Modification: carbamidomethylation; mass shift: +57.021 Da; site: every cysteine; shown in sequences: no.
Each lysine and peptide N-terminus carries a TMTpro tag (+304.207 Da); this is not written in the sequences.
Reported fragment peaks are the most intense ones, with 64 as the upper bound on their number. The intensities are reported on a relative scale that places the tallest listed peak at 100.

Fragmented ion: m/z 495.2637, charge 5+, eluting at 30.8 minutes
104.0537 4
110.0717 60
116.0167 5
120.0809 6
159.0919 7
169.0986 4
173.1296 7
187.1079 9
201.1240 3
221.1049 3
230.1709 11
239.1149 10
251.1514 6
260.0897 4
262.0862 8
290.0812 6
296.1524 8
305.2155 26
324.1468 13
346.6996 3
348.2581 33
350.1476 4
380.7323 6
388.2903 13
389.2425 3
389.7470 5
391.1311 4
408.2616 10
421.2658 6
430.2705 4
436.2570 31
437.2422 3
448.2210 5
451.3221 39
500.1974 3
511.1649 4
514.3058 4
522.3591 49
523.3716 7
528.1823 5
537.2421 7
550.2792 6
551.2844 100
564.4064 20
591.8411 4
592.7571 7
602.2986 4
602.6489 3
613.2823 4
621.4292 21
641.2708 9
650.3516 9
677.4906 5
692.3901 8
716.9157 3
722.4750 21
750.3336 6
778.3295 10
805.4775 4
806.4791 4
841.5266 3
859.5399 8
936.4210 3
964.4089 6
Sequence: MDVCETHLHWHTVAK
Conf.: 0.99
Other possibilities: nothing close
Elemental formula: C97[13C]14H172N26[15N]4O29S2 | Error: +4.9 ppm | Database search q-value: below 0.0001 | Protein: Amyloid-beta precursor protein (App, P12023) | Location: 141-155 | Measured neutral mass: 2471.282 Da | Residues the ladder does not order: C4-T6, H7-L8, H9-W10
Annotated peaks: 104.05 -> immonium M | 110.07 -> immonium H | 159.09 -> immonium W | 173.13 -> internal-TV-CO | 201.12 -> internal-TV | 221.10 -> internal-TH-H2O | 239.11 -> internal-TH | 251.15 -> internal-HL | 262.09 -> internal-CE-CO | 290.08 -> internal-CE | 296.15 -> internal-HW-CO | 305.22 -> intact tag | 324.15 -> internal-HW | 391.13 -> internal-CET | 408.26 -> a1 | 421.27 -> y5-H2O²⁺ | 430.27 -> y5²⁺ | 436.26 -> b1 | 451.32 -> y1 | 514.31 -> y6-H2O²⁺ | 522.36 -> y2 | 551.28 -> b2 | 591.84 -> y7²⁺ | 621.43 -> y3 | 650.35 -> b3 | 716.92 -> y9²⁺ | 722.48 -> y4 | 841.53 -> y5-H2O | 859.54 -> y5

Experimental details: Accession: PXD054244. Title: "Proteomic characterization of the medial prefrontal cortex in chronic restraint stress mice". Organism: Mus musculus. Conditions of this sample: material: medial prefrontal cortex. Peptides were generated by digestion with trypsin. The peptides were measured on Orbitrap Fusion Lumos.